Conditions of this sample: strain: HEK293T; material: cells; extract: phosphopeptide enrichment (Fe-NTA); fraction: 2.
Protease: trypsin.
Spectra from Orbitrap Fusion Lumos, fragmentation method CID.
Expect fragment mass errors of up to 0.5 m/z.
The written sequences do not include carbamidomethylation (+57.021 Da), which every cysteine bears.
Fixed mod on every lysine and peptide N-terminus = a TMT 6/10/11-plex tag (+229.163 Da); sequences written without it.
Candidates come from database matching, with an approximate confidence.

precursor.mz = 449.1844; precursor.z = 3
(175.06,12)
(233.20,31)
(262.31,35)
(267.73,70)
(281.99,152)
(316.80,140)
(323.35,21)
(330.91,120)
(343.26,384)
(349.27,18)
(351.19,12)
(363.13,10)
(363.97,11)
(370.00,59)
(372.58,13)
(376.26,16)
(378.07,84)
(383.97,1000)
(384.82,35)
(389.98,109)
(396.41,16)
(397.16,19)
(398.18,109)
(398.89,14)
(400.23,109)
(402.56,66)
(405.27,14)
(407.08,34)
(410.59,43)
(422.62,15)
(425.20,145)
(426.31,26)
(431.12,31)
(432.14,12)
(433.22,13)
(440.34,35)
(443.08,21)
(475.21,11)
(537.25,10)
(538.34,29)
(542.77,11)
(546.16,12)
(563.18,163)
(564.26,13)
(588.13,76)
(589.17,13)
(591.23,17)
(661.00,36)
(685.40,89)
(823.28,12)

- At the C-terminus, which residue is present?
  Arginine (R).

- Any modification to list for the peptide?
  Yes. The peptide carries the following: phosphorylation on S1 and phosphorylation on S3.

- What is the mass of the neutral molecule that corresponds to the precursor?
  From (m/z − 1.00728) × 3 we get 1344.531 Da.

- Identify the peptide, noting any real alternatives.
  S[Phospho]PS[Phospho]PYYSR
ID confidence: 99%
Other candidates: none in contention

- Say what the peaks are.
  y2 +SR	262.31
y3 +Y	425.20
y4 +Y	588.13
y5 +P	685.40
y5(2+)	343.26
y3-H2O	407.08
y6-H3PO4(2+)	378.07
b3-H3PO4	563.18
b4-H3PO4(2+)	330.91
b3-H3PO4 isotope	564.26
y4 isotope	589.17

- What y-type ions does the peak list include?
  y2, y3, y4 and y5.

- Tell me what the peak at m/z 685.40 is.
  What appears at m/z 685.40 is y5, namely the last 5 residues (PYYSR), charge 1+.

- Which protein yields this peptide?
  Transformer-2 protein homolog alpha (TRA2A, Q13595), residues 260 to 267; the same sequence is also encoded elsewhere (other genes: 1).